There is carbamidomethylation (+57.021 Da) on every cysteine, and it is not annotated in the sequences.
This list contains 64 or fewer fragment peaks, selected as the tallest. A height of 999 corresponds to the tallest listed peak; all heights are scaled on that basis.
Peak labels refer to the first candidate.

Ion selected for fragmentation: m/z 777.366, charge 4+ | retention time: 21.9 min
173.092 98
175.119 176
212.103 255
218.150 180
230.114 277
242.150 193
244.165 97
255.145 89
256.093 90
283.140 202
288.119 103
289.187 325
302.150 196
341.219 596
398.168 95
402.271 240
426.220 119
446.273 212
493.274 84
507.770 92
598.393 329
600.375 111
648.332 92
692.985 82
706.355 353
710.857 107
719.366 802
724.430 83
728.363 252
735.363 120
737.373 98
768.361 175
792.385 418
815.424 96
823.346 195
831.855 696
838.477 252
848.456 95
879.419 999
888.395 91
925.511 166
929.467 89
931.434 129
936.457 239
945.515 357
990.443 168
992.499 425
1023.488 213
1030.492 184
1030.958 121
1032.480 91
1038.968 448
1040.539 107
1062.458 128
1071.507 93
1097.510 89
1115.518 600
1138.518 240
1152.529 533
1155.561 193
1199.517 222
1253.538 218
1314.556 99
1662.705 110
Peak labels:
ion	m/z
y(1)	175.119
y(3)	426.220
y(8)	1062.458
y(9)	1199.517
y(10)	1314.556
y(13)	1662.705
y(13)++	831.855
y(14)++	888.395
y(16)++	990.443
y(17)++	1038.968
y(17)+++	692.985
b(7)	815.424
b(8)	929.467
y(13)-NH3++	823.346
Peptide call: KKENSEVNTPGFLPNHDHSEQYEHNR (0.90)
Modifications: none; Chemical formula: C132H196N42O46; Share of listed intensity explained: 19%; Bonds covered: 11 of 25; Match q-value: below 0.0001; Protein match: Zinc transporter ZIP10 (Slc39a10, Q6P5F6); Position in protein: 240-265; Organism: Mus musculus; Measured neutral mass: 3105.435 Da; Residues whose order the peaks leave open: K1-V7, G11-F12, P14-H16, S19-E23, H24-N25

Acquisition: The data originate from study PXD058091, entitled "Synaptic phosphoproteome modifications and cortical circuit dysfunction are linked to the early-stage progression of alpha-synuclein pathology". Sample origin: Mus musculus. Sample conditions: strain: C57; material: sensorimotor cortex homogenate; treatment: alpha-synuclein preformed fibrils; time: 3 months post-injection; extract: phosphopeptide enrichment (PolyMAC). Proteins were digested with trypsin. Instrument: Orbitrap Fusion Lumos, HCD.